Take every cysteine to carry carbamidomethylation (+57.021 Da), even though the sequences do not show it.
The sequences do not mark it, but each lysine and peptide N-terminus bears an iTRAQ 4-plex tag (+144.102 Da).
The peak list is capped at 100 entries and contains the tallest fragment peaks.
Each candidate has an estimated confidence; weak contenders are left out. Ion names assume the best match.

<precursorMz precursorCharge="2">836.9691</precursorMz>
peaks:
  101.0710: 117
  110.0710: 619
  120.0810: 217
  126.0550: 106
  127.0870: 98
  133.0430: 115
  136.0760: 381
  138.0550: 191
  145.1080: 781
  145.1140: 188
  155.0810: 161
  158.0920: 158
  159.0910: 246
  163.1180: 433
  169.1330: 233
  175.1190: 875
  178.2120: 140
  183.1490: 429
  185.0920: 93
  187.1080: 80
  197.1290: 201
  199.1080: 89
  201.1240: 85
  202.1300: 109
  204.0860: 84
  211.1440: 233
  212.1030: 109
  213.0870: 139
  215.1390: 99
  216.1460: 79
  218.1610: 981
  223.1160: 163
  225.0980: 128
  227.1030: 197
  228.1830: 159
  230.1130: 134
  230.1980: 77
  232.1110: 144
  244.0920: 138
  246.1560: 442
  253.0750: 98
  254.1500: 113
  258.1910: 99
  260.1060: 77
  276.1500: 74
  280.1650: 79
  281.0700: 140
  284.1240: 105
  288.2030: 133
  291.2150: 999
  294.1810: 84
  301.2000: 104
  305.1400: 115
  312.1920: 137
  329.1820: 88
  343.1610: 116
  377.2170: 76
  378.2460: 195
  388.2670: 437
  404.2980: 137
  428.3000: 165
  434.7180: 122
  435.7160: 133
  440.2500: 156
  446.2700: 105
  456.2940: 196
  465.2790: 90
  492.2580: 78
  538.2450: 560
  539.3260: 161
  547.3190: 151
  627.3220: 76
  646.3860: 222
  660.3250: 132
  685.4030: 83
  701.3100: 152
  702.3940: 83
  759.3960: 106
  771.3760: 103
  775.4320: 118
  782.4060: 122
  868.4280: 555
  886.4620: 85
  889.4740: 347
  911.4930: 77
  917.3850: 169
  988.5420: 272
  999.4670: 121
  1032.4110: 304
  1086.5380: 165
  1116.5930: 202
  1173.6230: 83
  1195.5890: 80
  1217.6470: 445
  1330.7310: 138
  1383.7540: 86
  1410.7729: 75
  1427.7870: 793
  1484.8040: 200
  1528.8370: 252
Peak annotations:
- y_1 +R, 175.1190
- y_2 +L, 288.2030
- y_4 +GT, 446.2700
- y_5 +T, 547.3190
- y_6 +V, 646.3860
- y_7 +E, 775.4320
- y_8 +N, 889.4740
- y_9 +V, 988.5420
- y_10 +Q, 1116.5930
- y_11 +T, 1217.6470
- y_12 +I, 1330.7310
- y_13 +P, 1427.7870
- b_1 +T, 246.1560
- b_3 +PI, 456.2940
- b_5 +TQ, 685.4030
- y_1-17, 158.0920
- b_4-18, 539.3260
- a_1, 218.1610
- a_3, 428.3000
- PIT-18 internal, 294.1810
- PIT internal, 312.1920
- TQV internal, 329.1820
- VNE internal, 343.1610
- PITQ internal, 440.2500
- imm(Q), 101.0710
- cleaved tag, 145.1080
Interpretation: TPITQVNEVTGTLR - 0.99
Chemical formula: C69[13C]3H125N20[15N]O24
Error: -2.4 ppm
Intensity explained: 37%
Backbone bonds with an ion: 12 of 13
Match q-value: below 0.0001
Source protein: Large ribosomal subunit protein mL49 (Mrpl49, Q9CQ40)
Residues the ladder does not order: G11-T12

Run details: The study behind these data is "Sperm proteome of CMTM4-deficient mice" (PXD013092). The material is from Mus musculus. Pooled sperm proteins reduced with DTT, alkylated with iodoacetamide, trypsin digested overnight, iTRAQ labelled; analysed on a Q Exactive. Sample details: material: sperm; itraq mix: Cmtm4 knockout and wild type. Digest: trypsin. The instrument in this experiment was Q Exactive.